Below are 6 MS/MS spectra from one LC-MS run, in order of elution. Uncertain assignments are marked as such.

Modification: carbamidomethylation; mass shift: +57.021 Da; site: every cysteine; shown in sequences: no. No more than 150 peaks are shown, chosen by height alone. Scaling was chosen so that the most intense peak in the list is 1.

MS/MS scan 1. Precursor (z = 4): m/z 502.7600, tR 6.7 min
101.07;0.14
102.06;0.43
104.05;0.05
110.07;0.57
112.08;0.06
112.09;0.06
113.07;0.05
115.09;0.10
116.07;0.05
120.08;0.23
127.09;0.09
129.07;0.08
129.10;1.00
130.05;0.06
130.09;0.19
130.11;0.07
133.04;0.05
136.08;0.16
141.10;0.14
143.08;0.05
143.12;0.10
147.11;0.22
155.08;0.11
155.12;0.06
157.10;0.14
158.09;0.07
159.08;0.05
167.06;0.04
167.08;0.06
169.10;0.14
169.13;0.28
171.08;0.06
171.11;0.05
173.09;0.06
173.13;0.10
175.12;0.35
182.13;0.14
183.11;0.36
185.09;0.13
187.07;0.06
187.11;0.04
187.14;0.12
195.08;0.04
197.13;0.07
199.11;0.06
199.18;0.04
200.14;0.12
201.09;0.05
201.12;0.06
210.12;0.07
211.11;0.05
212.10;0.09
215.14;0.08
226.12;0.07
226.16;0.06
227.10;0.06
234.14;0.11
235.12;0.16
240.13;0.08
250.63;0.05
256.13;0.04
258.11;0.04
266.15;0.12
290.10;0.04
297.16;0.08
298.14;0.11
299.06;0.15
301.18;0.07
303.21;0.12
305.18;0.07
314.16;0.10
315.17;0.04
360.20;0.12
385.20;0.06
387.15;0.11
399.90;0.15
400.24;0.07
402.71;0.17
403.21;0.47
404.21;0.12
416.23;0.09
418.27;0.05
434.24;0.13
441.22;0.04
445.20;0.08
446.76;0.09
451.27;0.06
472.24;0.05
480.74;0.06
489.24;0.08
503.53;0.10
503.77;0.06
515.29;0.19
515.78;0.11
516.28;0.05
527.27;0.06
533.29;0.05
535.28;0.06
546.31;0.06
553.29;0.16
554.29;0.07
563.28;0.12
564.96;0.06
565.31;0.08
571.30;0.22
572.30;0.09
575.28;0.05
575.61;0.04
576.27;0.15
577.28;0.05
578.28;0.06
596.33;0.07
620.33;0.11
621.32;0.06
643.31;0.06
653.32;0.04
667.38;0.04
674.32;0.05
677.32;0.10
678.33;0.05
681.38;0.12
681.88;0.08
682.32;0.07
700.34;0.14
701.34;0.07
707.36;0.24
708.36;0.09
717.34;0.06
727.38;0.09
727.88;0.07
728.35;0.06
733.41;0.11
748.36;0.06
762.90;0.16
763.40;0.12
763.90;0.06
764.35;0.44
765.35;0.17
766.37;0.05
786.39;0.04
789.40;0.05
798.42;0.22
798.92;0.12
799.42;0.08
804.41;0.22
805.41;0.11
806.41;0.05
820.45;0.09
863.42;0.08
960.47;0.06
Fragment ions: y1 at 175.12, y3 at 360.20, y4 at 489.24, y5 at 576.27, y6 at 677.32, y7 at 764.35, y8 at 863.42, y9 at 960.47, y9^2 at 480.74, y13^2 at 727.38, y14^2 at 762.90, y15^2 at 798.42, y16^3 at 564.96, y1-NH3 at 158.09, y15-H2O^2 at 789.40, b2-H2O at 211.11, b3-H2O at 298.14, a1 at 102.06, a2 at 201.12, int PAA at 240.13, int SPA at 256.13, int PVSTS at 472.24, H immonium at 110.07, R-NH3 immonium at 112.09, y5 13C at 577.28, y13^2 13C at 727.88, y14^2 13C at 763.40, y14^2 13C2 at 763.90, y7 13C at 765.35, y15^2 13C at 798.92, y15^2 13C2 at 799.42
Hits:
1. Q(deam)VSPAASLRHPVSTSENAR (0.65)
2. QVSPAASLRHPVSTSENAR at M+1 (0.30)
The extra dalton could be deamidation or an isotope peak.
Taxon: Homo sapiens; Observed mass: 2007.011 Da

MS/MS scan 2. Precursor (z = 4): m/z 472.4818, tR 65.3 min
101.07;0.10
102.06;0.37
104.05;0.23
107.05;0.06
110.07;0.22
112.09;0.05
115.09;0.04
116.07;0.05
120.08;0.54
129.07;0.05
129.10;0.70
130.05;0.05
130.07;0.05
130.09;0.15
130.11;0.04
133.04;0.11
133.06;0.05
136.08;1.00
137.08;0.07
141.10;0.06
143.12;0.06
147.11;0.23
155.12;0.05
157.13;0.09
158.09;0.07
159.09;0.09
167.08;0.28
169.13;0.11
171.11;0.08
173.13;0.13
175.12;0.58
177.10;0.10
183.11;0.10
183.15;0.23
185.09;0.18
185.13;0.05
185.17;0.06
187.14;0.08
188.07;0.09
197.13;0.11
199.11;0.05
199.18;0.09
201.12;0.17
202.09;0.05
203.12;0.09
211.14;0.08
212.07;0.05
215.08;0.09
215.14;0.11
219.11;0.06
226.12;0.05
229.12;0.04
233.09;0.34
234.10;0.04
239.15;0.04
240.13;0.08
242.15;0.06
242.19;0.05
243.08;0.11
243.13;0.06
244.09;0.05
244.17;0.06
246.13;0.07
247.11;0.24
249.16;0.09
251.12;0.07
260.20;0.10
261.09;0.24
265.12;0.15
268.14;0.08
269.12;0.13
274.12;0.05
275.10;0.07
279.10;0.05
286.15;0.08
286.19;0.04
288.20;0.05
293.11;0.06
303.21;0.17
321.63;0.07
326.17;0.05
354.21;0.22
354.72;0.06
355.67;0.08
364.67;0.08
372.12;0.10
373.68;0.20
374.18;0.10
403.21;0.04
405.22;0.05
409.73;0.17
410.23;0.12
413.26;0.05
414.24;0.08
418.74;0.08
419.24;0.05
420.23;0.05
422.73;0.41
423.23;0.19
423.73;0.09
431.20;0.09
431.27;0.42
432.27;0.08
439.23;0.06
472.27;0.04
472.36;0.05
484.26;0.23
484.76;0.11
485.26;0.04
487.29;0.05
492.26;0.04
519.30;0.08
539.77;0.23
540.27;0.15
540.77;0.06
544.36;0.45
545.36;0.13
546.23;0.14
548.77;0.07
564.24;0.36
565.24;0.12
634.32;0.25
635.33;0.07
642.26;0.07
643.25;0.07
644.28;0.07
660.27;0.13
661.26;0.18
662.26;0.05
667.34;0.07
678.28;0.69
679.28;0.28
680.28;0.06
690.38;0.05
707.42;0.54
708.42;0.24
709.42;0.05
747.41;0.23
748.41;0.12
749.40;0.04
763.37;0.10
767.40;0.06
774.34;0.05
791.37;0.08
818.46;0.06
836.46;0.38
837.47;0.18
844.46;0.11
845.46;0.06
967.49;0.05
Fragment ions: y1 at 175.12, y2 at 303.21, y3 at 431.27, y4 at 544.36, y5 at 707.42, y5^2 at 354.21, y6 at 836.46, y6^2 at 418.74, y7 at 967.49, y7^2 at 484.26, y8^2 at 548.77, b2 at 286.15, b4 at 564.24, b5 at 678.28, b6 at 791.37, y1-NH3 at 158.09, y2-NH3 at 286.19, y3-H2O at 413.26, y3-NH3 at 414.24, y6-H2O at 818.46, y6-H2O^2 at 409.73, y8-H2O^2 at 539.77, b2-H2O at 268.14, b2-NH3 at 269.12, b3-H2O at 431.20, b4-H2O at 546.23, b5-H2O at 660.27, b5-NH3 at 661.26, b6-NH3 at 774.34, a1 at 102.06, a6 at 763.37, int LE-CO at 215.14, int EM-CO at 233.09, int LQ at 242.15, int EM-H2O at 243.08, int LE at 243.13, int EM at 261.09, int EY-CO at 265.12, int EY-H2O at 275.10, int YD at 279.10, int EY at 293.11, int LEM at 374.18, Q immonium at 101.07, M immonium at 104.05, R-NH3 immonium at 112.09, Y immonium at 136.08, Y immonium 13C at 137.08, int EM-CO 13C at 234.10, y5^2 13C at 354.72, y6-H2O^2 13C at 410.23, y6^2 13C at 419.24, y3 13C at 432.27, y7^2 13C at 484.76, y7^2 13C2 at 485.26, y8-H2O^2 13C at 540.27, y8-H2O^2 13C2 at 540.77, y4 13C at 545.36, b4 13C at 565.24, b5-NH3 13C at 662.26, b5 13C at 679.28, y5 13C at 708.42, y5 13C2 at 709.42, y6 13C at 837.47
Hits:
1. ERYDNLEMEYLQKR (0.99)
Formula: C81H127N23O27S; Taxon: Homo sapiens; Observed mass: 1885.898 Da
Probably mixed in: VPLDVCLK/2 at m/z 472.27, with y1 at 147.11, b2 at 197.13, y2 at 260.20, y3 at 420.23, y4 at 519.30, y5 at 634.32, y6 at 747.41, y7 at 844.46

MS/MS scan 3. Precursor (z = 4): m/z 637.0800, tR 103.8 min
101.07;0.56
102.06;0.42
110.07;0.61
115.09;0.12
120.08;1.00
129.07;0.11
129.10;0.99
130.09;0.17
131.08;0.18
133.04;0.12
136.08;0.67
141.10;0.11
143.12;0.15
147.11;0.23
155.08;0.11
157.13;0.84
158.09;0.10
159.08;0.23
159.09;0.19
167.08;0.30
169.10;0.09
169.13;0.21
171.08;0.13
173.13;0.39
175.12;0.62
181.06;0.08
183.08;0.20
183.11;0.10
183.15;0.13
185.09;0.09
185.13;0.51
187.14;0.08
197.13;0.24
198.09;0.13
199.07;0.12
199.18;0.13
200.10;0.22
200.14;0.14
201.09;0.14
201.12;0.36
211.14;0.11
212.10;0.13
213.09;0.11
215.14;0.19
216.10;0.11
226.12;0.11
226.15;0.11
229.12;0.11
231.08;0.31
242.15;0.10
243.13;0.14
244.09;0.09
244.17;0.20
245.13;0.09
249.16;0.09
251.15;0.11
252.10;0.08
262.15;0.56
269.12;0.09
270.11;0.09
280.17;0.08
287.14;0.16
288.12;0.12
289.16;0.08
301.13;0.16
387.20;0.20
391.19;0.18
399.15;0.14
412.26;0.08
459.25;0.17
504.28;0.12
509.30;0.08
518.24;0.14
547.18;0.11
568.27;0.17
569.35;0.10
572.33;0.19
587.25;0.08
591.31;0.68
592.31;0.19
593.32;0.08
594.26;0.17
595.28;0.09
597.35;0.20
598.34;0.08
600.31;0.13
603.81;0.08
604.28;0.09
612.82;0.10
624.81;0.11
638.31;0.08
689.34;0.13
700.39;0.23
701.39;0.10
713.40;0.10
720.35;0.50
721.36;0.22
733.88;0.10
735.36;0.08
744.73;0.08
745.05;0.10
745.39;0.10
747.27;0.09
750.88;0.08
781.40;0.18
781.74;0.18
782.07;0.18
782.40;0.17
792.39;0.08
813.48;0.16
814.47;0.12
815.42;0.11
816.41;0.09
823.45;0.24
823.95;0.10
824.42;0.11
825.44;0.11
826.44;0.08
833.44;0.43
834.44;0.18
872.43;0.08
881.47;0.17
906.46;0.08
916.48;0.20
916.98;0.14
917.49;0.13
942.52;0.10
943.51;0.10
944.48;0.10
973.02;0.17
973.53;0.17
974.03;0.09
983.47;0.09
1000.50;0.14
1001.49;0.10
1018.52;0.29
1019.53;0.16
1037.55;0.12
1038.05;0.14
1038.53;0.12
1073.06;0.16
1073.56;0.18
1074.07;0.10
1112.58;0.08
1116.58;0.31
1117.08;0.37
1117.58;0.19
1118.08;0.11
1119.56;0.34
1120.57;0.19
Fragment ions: y1 at 175.12, y2 at 262.15, y3 at 391.19, y4 at 504.28, y5 at 591.31, y6 at 720.35, y7 at 833.44, y9 at 1018.52, y10 at 1119.56, y14^2 at 823.45, y16^2 at 916.48, y17^2 at 973.02, y18^2 at 1037.55, y19^2 at 1073.06, y20^2 at 1116.58, y20^3 at 744.73, b2 at 185.13, y1-NH3 at 158.09, y2-NH3 at 245.13, y7-H2O at 815.42, y7-NH3 at 816.41, y8-NH3 at 944.48, y9-H2O at 1000.50, y9-NH3 at 1001.49, a2 at 157.13, int AQS-H2O at 269.12, int SAE-H2O at 270.11, int AQS at 287.14, int SAE at 288.12, Q immonium at 101.07, E immonium at 102.06, y5 13C at 592.31, y5 13C2 at 593.32, y6 13C at 721.36, y14^2 13C at 823.95, y7 13C at 834.44, y16^2 13C at 916.98, y16^2 13C2 at 917.49, y17^2 13C at 973.53, y17^2 13C2 at 974.03, y9 13C at 1019.53, y18^2 13C at 1038.05, y19^2 13C at 1073.56, y19^2 13C2 at 1074.07, y20^2 13C at 1117.08, y20^2 13C2 at 1117.58, y20^2 13C3 at 1118.08, y10 13C at 1120.57
Hits:
1. IAQSAELADREKITGQLESLESR at M+1 (0.55)
2. IAQ(deam)SAELADREKITGQLESLESR (0.30)
The extra dalton could be deamidation or an isotope peak.
Taxon: Homo sapiens; Observed mass: 2544.291 Da (M+1 peak)

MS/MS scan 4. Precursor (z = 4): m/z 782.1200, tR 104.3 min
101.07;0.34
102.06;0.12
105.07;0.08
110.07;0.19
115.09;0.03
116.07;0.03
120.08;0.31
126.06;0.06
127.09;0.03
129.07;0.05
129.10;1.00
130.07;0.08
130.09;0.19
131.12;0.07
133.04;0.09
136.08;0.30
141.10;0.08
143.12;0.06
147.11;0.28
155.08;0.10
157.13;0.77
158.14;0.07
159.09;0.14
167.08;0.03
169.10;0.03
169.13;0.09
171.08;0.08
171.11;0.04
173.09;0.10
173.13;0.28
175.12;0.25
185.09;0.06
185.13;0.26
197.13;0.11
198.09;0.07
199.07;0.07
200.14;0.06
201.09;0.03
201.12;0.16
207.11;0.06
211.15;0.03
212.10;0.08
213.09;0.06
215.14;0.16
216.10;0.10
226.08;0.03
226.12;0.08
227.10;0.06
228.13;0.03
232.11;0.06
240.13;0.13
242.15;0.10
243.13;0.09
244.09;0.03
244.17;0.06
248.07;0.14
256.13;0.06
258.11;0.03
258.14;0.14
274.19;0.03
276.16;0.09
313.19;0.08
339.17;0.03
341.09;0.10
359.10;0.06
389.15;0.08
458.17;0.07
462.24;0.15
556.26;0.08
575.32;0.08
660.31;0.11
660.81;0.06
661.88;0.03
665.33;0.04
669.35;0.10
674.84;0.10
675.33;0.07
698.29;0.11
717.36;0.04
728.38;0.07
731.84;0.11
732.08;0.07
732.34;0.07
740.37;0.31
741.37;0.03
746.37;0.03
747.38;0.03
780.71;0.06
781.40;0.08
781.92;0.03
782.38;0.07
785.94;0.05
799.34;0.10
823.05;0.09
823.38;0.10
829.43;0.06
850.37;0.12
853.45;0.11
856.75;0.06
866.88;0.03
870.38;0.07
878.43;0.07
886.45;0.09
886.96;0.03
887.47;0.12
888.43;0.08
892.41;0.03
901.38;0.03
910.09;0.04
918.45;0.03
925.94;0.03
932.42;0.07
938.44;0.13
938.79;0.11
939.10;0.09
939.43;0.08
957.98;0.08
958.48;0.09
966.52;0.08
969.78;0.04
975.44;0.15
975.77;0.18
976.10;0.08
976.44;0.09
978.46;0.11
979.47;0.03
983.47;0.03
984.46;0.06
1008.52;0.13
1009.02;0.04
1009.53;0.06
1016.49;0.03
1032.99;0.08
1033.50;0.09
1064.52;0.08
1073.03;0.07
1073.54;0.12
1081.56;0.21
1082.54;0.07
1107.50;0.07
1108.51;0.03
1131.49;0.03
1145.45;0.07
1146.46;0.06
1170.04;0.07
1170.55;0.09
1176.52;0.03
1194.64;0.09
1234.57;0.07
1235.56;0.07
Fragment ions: y1 at 147.11, y2 at 276.16, y3 at 462.24, y4 at 575.32, y6 at 850.37, y7 at 978.46, y8 at 1107.50, y10^2 at 674.84, y16^2 at 1032.99, y19^3 at 823.05, y22^3 at 938.44, b2 at 185.13, b3 at 313.19, y1-H2O at 129.10, y1-NH3 at 130.09, y2-H2O at 258.14, b10-NH3 at 1131.49, a2 at 157.13, int CVE at 389.15, Q immonium at 101.07, E immonium at 102.06, C(cam) immonium at 133.04, W immonium at 159.09, a2 13C at 158.14, y19^3 13C at 823.38, y7 13C at 979.47, y16^2 13C at 1033.50, y8 13C at 1108.51
Hits:
1. ALQSCVECLSKEKEDLQEKCDIWEK (0.99)
Formula: C131H213N35O47S3; Taxon: Homo sapiens; Observed mass: 3124.451 Da

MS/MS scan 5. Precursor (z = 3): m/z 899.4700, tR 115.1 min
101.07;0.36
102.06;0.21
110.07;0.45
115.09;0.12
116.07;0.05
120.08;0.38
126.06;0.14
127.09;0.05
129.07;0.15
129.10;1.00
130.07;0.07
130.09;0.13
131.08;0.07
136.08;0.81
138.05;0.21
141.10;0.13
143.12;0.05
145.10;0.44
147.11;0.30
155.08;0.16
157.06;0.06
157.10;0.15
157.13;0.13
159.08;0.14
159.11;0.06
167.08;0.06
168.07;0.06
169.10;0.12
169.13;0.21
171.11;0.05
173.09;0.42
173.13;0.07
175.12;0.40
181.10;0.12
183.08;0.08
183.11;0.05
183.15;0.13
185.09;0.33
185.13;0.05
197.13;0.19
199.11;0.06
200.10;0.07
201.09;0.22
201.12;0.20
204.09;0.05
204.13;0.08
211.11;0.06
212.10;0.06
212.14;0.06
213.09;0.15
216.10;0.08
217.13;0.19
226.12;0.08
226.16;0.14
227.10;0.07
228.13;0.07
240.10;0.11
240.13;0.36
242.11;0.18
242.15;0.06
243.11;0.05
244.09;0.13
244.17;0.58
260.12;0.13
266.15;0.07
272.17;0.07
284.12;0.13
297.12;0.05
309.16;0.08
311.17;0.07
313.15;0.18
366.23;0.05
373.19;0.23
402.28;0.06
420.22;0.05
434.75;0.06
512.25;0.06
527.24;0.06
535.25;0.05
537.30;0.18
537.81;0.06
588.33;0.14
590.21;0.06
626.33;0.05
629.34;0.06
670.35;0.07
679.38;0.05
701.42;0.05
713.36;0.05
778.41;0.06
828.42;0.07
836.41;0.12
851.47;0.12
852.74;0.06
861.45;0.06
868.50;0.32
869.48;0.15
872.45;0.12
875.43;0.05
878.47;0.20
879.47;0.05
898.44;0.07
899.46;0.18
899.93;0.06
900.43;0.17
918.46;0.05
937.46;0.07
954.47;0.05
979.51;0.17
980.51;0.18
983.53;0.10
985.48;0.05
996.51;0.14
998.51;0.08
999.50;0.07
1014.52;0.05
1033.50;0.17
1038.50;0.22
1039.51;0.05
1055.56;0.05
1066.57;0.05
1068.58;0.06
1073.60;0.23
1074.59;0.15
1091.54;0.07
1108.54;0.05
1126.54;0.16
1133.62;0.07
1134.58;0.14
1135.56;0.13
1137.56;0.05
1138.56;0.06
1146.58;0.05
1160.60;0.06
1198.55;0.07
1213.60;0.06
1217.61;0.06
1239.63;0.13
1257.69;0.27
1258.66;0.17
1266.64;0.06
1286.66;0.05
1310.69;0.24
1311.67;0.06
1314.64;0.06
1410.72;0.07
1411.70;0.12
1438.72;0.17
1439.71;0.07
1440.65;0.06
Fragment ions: y1 at 147.11, y2 at 244.17, y6 at 588.33, y7 at 701.42, y10 at 1074.59, y12 at 1258.66, y20^2 at 1068.58, b2 at 173.09, b3 at 260.12, b10 at 998.51, b11 at 1126.54, b12 at 1239.63, b13 at 1310.69, b14 at 1438.72, y1-H2O at 129.10, y1-NH3 at 130.09, y2-H2O at 226.16, y5-H2O^2 at 242.15, b2-H2O at 155.08, b3-H2O at 242.11, b4-H2O at 313.15, b11-H2O at 1108.54, b25-H2O^2 at 1266.64, a2 at 145.10, Q immonium at 101.07, E immonium at 102.06, F immonium at 120.08
Hits:
1. TASAETPRPSQLAQPSPFQ(deam)LSASVPK (0.50)
2. TASAETPRPSQLAQ(deam)PSPFQLSASVPK (0.25)
3. TASAETPRPSQLAQPSPFQLSASVPK at M+1 (0.15)
Taxon: Homo sapiens; Observed mass: 2695.388 Da

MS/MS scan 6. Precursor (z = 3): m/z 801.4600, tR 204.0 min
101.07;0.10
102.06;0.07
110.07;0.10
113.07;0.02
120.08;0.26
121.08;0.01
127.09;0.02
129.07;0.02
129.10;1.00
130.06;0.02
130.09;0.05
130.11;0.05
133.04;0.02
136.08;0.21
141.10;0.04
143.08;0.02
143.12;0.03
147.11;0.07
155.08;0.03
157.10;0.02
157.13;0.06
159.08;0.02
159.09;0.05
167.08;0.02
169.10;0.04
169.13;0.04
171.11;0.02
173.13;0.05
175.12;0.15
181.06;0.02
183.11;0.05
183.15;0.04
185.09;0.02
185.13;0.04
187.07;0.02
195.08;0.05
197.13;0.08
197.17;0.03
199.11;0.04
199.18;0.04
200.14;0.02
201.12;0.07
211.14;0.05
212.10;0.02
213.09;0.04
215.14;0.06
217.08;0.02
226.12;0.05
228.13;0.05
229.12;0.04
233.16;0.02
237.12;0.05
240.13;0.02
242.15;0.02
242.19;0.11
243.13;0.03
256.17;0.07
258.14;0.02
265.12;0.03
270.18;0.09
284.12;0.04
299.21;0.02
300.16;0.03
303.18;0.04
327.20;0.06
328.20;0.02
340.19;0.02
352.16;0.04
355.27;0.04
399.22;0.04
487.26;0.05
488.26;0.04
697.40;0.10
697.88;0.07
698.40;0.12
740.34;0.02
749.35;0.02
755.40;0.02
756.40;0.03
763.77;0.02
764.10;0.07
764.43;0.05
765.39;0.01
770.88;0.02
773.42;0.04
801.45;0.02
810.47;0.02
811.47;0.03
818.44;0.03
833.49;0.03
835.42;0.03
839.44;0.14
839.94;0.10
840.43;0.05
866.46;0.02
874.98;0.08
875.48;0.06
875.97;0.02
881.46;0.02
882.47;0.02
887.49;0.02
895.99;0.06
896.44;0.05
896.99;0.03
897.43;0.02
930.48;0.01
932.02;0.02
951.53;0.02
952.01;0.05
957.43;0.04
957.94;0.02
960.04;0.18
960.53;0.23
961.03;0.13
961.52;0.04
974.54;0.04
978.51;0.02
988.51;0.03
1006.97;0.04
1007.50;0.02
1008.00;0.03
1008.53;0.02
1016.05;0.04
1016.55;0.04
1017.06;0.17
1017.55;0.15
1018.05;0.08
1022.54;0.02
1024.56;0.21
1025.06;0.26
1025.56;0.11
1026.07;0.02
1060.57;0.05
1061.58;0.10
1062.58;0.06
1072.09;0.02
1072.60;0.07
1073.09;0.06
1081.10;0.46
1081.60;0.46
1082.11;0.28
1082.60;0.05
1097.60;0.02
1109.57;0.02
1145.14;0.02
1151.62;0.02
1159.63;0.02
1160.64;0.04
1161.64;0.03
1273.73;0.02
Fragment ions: y1 at 147.11, y6 at 773.42, y13^2 at 818.44, y14^2 at 874.98, y16^2 at 960.04, y17^2 at 1024.56, y18^2 at 1081.10, y19^2 at 1145.14, b2 at 242.19, b3 at 355.27, y1-H2O at 129.10, y1-NH3 at 130.09, y3-NH3^2 at 200.14, y6-NH3 at 756.40, y14-NH3^2 at 866.46, y16-NH3^2 at 951.53, y17-NH3^2 at 1016.05, y18-H2O^2 at 1072.09, y18-NH3^2 at 1072.60, b3-H2O^2 at 169.13, int LEG at 300.16, E immonium at 102.06, Y immonium at 136.08, y1-H2O 13C at 130.11, y14^2 13C at 875.48, y17-NH3^2 13C at 1016.55, y17^2 13C at 1025.06, y17^2 13C2 at 1025.56, y17^2 13C3 at 1026.07, y18^2 13C at 1081.60, y18^2 13C2 at 1082.11
Hits:
1. IKLEGIITRVETYLNENLRK (0.90)
Formula: C107H184N30O32; Taxon: Homo sapiens; Observed mass: 2401.358 Da

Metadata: The biological material was derived from Homo sapiens. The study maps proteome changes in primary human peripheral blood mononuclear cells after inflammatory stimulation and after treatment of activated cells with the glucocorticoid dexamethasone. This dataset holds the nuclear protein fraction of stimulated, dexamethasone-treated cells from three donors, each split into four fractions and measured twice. Sample details: material: peripheral blood mononuclear cells; treatment: inflammatory stimulation plus dexamethasone; extract: nuclear proteins; method: Q Exactive LC-MS/MS. Proteolysis: trypsin. The method of fragmentation was HCD.